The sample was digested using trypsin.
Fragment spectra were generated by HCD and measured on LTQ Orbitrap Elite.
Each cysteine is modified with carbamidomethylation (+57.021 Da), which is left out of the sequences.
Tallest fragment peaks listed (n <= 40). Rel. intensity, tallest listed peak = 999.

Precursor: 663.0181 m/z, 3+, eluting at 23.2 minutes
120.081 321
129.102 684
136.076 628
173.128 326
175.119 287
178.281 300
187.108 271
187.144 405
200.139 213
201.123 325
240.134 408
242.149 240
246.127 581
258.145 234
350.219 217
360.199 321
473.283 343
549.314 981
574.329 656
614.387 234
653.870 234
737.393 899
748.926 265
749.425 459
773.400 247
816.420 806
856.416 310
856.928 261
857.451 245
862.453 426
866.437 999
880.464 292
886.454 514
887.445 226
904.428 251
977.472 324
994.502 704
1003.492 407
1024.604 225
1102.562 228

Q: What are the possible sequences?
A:
* VHLAQPFSLQEYTINAR, 99%

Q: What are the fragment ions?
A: 120.081 imm. F, 136.076 imm. Y, 173.128 int. SL-CO, 175.119 y1, 201.123 int. SL, 242.149 int. LQ, 350.219 b3, 360.199 y3, 473.283 y4, 549.314 b5, 574.329 y5, 737.393 y6, 862.453 b8-H2O, 866.437 y7, 880.464 b8, 977.472 y8-NH3, 994.502 y8